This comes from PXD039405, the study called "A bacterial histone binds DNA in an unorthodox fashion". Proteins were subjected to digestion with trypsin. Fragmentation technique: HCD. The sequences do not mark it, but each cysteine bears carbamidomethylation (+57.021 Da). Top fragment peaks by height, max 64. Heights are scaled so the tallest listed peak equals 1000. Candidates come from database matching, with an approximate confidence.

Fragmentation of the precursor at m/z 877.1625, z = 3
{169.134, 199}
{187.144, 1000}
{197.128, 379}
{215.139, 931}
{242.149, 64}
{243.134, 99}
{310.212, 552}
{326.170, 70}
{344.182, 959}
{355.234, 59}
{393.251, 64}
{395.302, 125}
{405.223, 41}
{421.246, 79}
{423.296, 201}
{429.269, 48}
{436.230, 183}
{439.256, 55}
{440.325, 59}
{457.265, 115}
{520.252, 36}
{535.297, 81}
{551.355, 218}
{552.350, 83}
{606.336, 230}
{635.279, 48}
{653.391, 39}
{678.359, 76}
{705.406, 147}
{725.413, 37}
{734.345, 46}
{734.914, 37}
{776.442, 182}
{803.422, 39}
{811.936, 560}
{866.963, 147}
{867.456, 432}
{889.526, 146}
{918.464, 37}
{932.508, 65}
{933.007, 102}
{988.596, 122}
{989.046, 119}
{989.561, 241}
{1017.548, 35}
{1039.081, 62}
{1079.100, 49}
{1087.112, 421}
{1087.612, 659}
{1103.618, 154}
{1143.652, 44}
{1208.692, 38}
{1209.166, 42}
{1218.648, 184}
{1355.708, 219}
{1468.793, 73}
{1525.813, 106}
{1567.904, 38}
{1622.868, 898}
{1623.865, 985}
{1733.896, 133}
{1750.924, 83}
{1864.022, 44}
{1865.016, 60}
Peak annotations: 436.230 = y4, 535.297 = y5, 606.336 = y6, 705.406 = y7, 776.442 = y8, 889.526 = y9, 988.596 = y10, 1103.618 = y11, 1218.648 = y12, 1355.708 = y13, 678.359 = y13^2+, 1468.793 = y14, 1525.813 = y15, 1622.868 = y16, 811.936 = y16^2+, 1750.924 = y17, 1864.022 = y18, 932.508 = y18^2+, 989.046 = y19^2+, 1087.112 = y21^2+, 1143.652 = y22^2+, 215.139 = b2, 344.182 = b3, 457.265 = b4, 653.391 = b6, 803.422 = y16-NH3^2+, 1733.896 = y17-NH3, 866.963 = y17-H2O^2+, 867.456 = y17-NH3^2+, 197.128 = b2-H2O, 326.170 = b3-H2O, 439.256 = b4-H2O, 1623.865 = b15-H2O, 1039.081 = b20-H2O^2+, 187.144 = a2, 429.269 = a4, 242.149 = internal-IQ, 243.134 = internal-LE, 310.212 = internal-LPV, 355.234 = internal-LIQ, 405.223 = internal-PGLH, 423.296 = internal-LPVL, 520.252 = internal-PGLHD, 551.355 = internal-PVLIQ, 635.279 = internal-PGLHDD, 933.007 = y18^2+ isotope, 1087.612 = y21^2+ isotope, 1865.016 = y18 isotope
Likeliest peptide: TLELPVLIQPGLHDDVLAVAVGFGR - 99%
Theoretical neutral mass: 2628.4639 Da
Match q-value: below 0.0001
Species: Bdellovibrio bacteriovorus
Precursor neutral mass: 2628.466 Da
Residues the ladder does not order: T1-L2, P5-V6, G22-R25